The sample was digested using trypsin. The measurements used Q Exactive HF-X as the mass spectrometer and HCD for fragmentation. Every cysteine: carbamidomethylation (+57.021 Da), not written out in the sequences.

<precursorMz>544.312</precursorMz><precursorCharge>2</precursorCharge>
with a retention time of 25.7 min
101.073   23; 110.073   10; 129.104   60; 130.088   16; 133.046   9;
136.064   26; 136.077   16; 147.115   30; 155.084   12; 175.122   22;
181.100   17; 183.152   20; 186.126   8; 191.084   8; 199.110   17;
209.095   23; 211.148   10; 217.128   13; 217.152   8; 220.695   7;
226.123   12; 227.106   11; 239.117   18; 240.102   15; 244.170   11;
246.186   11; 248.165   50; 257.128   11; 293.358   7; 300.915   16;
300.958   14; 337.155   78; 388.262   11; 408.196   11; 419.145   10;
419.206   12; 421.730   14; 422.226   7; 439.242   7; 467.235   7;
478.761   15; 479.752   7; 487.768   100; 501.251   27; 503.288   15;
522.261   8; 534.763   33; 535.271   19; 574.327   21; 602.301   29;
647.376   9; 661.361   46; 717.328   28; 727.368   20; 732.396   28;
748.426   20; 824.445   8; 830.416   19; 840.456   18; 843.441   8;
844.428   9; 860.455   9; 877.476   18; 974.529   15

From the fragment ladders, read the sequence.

In neutral form, the 2+ precursor at m/z 544.312 has a mass of 1086.609 Da.

Beginning at water plus a proton (19.018), read the y ions from the C-terminus:
y1 147.115: +128.097 = K
y2 248.165: +101.050 = T
y(n) 647.376: +399.211 = a gap that this step does not resolve
y(n) 748.426: +101.050 = T
y(n) 877.476: +129.050 = E
y(n) 974.529: +97.053 = P
Delta (MH+ - last y): 113.09 = L/I

b ladder, starting at 1.007 for a proton, read from the N-terminus:
b2 211.148: +210.141 = tentatively L/I + P, order unknown
b(n) 840.456: +629.308 = a gap that this step does not resolve
Last b -> MH+ - H2O (whole peptide): 229.15 = tentatively K + T, order unknown

Reading, N- to C-terminus: LPET[399.211 Da]TK (unresolved stretches are given as masses). Mass does not tell L from I, so L stands for either.

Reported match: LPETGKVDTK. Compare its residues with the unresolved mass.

GKVD accounts for the 399.211 gap (calc. 399.212).
The peptide's calculated mass is 1086.592 Da.

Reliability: confident, 99%
Explained peaks:
mz,ion
147.115,y1
248.165,y2
647.376,y6
748.426,y7
877.476,y8
439.242,y8^2+
974.529,y9
487.768,y9^2+
211.148,b2
840.456,b8
129.104,y1-H2O
130.088,y1-NH3
860.455,y8-NH3
478.761,y9-H2O^2+
183.152,a2
Further peaks fit a co-eluting peptide: QQIDTPNDR/2 at m/z 543.77, with y1 175.122, b2 257.128, y4 501.251, y5 602.301, y6 717.328, y7 830.416